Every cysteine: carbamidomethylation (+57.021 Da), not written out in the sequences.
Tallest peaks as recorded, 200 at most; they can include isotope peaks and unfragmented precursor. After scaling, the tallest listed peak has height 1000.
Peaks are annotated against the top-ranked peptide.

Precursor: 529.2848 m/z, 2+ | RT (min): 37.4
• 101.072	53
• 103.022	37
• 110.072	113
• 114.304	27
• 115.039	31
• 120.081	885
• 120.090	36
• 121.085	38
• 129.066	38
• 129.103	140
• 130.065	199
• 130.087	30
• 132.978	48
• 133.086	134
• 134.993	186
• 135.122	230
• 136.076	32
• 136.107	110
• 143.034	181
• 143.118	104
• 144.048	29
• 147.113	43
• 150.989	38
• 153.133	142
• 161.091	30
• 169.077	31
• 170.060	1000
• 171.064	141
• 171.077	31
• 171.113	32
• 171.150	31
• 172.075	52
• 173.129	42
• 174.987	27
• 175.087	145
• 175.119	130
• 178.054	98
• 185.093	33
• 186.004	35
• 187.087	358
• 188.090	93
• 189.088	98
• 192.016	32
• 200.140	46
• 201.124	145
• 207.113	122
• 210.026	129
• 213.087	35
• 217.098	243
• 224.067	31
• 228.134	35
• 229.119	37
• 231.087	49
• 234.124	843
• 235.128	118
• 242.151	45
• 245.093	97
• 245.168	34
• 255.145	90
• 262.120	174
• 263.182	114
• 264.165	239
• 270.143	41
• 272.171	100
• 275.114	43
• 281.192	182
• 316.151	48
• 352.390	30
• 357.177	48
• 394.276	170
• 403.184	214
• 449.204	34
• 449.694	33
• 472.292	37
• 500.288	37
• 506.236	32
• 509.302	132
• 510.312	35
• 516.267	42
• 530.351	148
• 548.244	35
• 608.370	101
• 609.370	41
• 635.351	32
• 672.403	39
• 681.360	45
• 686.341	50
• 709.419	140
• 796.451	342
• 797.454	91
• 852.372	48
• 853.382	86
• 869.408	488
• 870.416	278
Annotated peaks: 101.072 = imm(Q), 120.081 = imm(F), 121.085 = imm(F) iso1, 135.122 = y1-H2O, 136.107 = y1-NH3, 153.133 = y1, 234.124 = a2, 235.128 = a2 iso1, 245.093 = b2-NH3, 262.120 = b2, 263.182 = y2-H2O, 264.165 = y2-NH3, 281.192 = y2, 316.151 = internal TVD, 357.177 = internal DIQ, 394.276 = y3, 403.184 = internal STVD, 509.302 = y4, 608.370 = y5, 609.370 = y5 iso1, 709.419 = y6, 796.451 = y7, 797.454 = y7 iso1
Rank 1: NFSTVDIQK[Label:13C(6)] 99%
Modified residues: a heavy SILAC label on K9
Elemental formula: C40[13C]6H74N12O16
Calculated mass: 1056.5547 Da
Mass error: +0.3 ppm
Bond coverage: 7 of 8
Protein: DNA mismatch repair protein Msh2 (Msh2, P43247)
Observed mass: 1056.555 Da

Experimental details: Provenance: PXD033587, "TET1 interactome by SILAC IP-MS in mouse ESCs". The sample comes from Mus musculus. Recorded for this sample: material: embryonic stem cells; silac mix: Tet1 FLAG IP (light) vs empty vector IP (heavy). Protease used: trypsin. Instrument and fragmentation method: LTQ Orbitrap Velos, HCD.